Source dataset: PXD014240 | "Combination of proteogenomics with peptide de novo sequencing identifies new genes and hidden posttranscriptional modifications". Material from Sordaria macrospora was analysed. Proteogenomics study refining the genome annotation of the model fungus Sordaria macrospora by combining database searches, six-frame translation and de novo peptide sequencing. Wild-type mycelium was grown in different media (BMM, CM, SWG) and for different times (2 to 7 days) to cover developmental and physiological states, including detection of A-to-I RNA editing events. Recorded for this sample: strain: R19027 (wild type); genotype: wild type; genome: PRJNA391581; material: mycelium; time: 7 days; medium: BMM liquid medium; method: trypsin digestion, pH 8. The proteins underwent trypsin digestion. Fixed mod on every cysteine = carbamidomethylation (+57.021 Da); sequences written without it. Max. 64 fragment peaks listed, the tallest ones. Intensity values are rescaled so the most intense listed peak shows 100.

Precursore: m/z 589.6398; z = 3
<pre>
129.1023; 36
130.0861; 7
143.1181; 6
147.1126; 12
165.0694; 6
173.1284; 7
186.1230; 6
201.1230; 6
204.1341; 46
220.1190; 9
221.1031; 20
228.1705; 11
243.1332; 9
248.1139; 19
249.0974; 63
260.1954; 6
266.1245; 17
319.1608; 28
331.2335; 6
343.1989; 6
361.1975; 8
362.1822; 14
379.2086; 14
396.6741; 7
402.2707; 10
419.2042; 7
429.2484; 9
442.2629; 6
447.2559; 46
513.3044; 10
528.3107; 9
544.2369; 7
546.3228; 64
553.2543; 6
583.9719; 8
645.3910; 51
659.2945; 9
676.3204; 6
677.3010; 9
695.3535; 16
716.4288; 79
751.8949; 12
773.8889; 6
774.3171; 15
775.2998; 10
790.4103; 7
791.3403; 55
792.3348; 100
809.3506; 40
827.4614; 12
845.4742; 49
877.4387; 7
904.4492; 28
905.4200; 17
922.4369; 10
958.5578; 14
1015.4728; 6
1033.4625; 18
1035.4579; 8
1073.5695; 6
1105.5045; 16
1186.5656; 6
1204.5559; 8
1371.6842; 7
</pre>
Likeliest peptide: QHIGGNSDLEAVVKN(+0.98)GK (0.99)
Mods: deamidation on N15
Theoretical neutral mass: 1765.8959 Da
Error: +1.0 ppm
Explained intensity: 67%
Cleavages seen: 11 of 16
Source protein: Glutaredoxin domain-containing protein (SMACR_03922, A0A8S9A1F4)
Residues: 165-181
Organism: Sordaria macrospora
Measured neutral mass: 1765.898 Da
Stretches of unproven order: Q1-H2, G4-D8
Peak identities:
147.1126 → y1
204.1341 → y2
319.1608 → y3
447.2559 → y4
546.3228 → y5
645.3910 → y6
716.4288 → y7
845.4742 → y8
958.5578 → y9
266.1245 → b2
379.2086 → b3
809.3506 → b8
922.4369 → b9
129.1023 → y1-H2O
130.0861 → y1-NH3
186.1230 → y2-H2O
429.2484 → y4-H2O
827.4614 → y8-H2O
1371.6842 → y14-NH3
248.1139 → b2-H2O
249.0974 → b2-NH3
361.1975 → b3-H2O
362.1822 → b3-NH3
419.2042 → b4-NH3
676.3204 → b7-H2O
677.3010 → b7-NH3
791.3403 → b8-H2O
1033.4625 → b10-H2O
553.2543 → b11-NH3^2
1204.5559 → b12-NH3
228.1705 → internal VK
243.1332 → internal LE
343.1989 → internal VKN(+0.98)
442.2629 → internal VVKN(+0.98)